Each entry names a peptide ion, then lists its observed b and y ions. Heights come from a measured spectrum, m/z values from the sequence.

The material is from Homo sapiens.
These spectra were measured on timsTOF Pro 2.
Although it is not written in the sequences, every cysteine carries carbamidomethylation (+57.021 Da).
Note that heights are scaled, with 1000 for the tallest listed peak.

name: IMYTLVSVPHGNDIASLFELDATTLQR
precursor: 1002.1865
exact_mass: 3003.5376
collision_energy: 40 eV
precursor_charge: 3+
productMz: [303.18, 509.24, 517.31, 523.78, 618.36, 622.33, 689.39, 721.40, 804.42, 806.41, 1001.01, 1044.53, 1046.55, 1049.53, 1099.07, 1141.61, 1142.58, 1192.12, 1193.62, 1248.66, 1299.18, 1380.71, 1540.78]
y: [235, 217, 383, 287, 200, 209, 96, 244, 183, 1000, 461, 252, 409, 191, 443, 96, 191, 487, 96, 235, 87, 200, 87]
assignment: ["y2", "b4", "y4", "y9^2", "y5", "b5", "y6", "b6", "y7", "b15^2", "y18^2", "b19^2", "y9", "y19^2", "y20^2", "b10", "y21^2", "y22^2", "y10", "y23^2", "y24^2", "y25^2", "b14"]

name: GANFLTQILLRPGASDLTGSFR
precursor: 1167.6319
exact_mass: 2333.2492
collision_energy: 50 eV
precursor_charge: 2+
productMz: [243.11, 732.37, 1107.54, 1227.72, 1263.64, 1654.89]
y: [217, 1000, 870, 696, 261, 478]
assignment: ["b3", "b7", "y11", "b11", "y12", "b16"]

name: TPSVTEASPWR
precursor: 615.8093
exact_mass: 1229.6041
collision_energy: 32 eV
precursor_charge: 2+
productMz: [385.21, 686.34, 745.36, 846.41, 870.42]
y: [556, 519, 185, 1000, 871]
assignment: ["b4", "b7", "y6", "y7", "b9"]

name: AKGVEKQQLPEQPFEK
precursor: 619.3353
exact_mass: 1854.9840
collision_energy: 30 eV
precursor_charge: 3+
productMz: [356.23, 371.22, 435.25, 437.72, 485.27, 491.79, 494.26, 520.28, 604.84, 648.34, 668.86, 686.37, 741.43, 777.38, 828.93, 855.45, 869.48, 874.43, 892.98, 982.57, 987.51, 1115.57, 1208.66, 1243.63]
y: [159, 159, 319, 1000, 362, 768, 449, 957, 304, 420, 681, 188, 145, 464, 565, 493, 507, 884, 797, 565, 377, 159, 681, 319]
assignment: ["b4", "b7^2", "b8^2", "y7^2", "b5", "b9^2", "y8^2", "y4", "b11^2", "y5", "b12^2", "y11^2", "b7", "y6", "y14^2", "b15^2", "b8", "y7", "y15^2", "b9", "y8", "y9", "b11", "y10"]

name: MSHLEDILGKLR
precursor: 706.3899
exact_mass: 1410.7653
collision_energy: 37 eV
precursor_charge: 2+
productMz: [356.14, 416.30, 469.22, 473.32, 586.40, 598.27, 699.49, 713.29, 814.51, 826.38, 939.46, 943.56, 1056.64, 1280.73]
y: [1000, 356, 443, 369, 248, 67, 67, 631, 295, 201, 315, 913, 490, 148]
assignment: ["b3", "y3", "b4", "y4", "y5", "b5", "y6", "b6", "y7", "b7", "b8", "y8", "y9", "y11"]